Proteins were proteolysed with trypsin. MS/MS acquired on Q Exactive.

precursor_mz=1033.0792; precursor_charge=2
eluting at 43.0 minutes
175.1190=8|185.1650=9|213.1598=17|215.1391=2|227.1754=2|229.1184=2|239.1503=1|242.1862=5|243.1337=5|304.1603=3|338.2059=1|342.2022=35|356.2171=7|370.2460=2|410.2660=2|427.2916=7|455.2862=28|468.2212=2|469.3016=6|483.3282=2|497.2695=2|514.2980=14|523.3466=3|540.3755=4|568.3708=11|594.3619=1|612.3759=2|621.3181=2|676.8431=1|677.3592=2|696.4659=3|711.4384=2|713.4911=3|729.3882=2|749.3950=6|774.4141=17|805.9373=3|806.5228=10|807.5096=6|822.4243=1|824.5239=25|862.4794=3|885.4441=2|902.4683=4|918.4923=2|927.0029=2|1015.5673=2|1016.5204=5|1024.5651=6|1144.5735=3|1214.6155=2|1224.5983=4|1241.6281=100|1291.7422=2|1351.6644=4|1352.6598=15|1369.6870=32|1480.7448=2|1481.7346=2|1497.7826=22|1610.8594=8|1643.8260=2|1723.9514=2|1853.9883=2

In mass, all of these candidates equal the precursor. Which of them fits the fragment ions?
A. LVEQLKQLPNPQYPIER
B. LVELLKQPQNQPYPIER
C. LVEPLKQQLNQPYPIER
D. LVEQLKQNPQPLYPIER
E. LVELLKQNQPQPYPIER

B fits best. For the b and y ions, the match counts are 12 for A, 25 for B, 13 for C, 11 for D and 23 for E.

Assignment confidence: confident, 99%
Peak assignments: 175.1190 y1, 185.1650 a2, 213.1598 b2, 215.1391 int. EL-CO, 227.1754 int. LL, 229.1184 int. VE, 242.1862 int. LK, 243.1337 int. EL, 304.1603 y2, 338.2059 int. ELL-H2O, 342.2022 b3, 356.2171 int. ELL, 370.2460 int. LKQ, 427.2916 a4, 455.2862 b4, 468.2212 int. QPQN, 483.3282 int. LLKQ, 497.2695 y4-NH3, 514.2980 y4, 540.3755 a5, 568.3708 b5, 621.3181 y10++, 677.3592 y5, 696.4659 b6, 749.3950 y12++, 774.4141 y6, 805.9373 y13++, 824.5239 b7, 862.4794 y14++, 885.4441 y7-NH3, 902.4683 y7, 918.4923 y15-NH3++, 927.0029 y15++, 1016.5204 y8, 1024.5651 p-NH3++, 1144.5735 y9, 1224.5983 y10-NH3, 1241.6281 y10, 1291.7422 b11, 1351.6644 y11-H2O, 1352.6598 y11-NH3, 1369.6870 y11, 1480.7448 y12-NH3, 1497.7826 y12, 1610.8594 y13, 1723.9514 y14